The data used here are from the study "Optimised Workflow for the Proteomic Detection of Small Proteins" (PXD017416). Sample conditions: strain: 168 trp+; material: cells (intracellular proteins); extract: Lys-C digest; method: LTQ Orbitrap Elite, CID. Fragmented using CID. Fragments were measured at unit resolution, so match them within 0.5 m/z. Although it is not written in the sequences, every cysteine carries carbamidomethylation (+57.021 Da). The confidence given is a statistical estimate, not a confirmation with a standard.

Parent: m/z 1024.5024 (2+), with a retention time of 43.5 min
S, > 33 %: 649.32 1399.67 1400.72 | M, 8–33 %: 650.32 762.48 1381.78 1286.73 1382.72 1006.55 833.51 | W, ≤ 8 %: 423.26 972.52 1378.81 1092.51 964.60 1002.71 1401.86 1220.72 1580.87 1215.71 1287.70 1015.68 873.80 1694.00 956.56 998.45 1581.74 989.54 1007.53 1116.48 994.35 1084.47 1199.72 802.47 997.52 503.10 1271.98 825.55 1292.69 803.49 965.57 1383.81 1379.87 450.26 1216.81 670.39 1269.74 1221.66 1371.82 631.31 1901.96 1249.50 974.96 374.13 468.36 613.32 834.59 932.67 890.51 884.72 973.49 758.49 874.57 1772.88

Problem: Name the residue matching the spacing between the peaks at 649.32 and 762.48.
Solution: The difference is 113.16, which corresponds to leucine or isoleucine (L/I), residue mass 113.08.

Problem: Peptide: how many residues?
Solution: Its length is 19 residues.

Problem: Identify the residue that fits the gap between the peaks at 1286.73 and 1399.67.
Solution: The distance between the peaks is 112.94, which fits the residue mass of leucine or isoleucine (L/I), 113.08.

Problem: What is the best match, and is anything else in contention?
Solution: PSVALSDSAQQMAIPEFEK 0.99

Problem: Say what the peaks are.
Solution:
y3 423.26
b5 468.36
y5 649.32
y5 iso1 650.32
b7 670.39
y6 762.48
y7 833.51
y7 iso1 834.59
y17++ 932.67
b10 956.56
y8 964.60
y8 iso1 965.57
precursor-H2O++ 1015.68
b12 1215.71
b12 iso1 1216.81
y10 1220.72
y10 iso1 1221.66
b13-NH3 1269.74
b13 1286.73
b13 iso1 1287.70
a14 1371.82
y12 1378.81
y12 iso1 1379.87
b14-H2O 1381.78
b14 1399.67
b14 iso1 1400.72
y14 1580.87
y14 iso1 1581.74
y15 1694.00
b17 1772.88
b18 1901.96

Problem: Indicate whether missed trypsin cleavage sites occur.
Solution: Missed cleavages: none.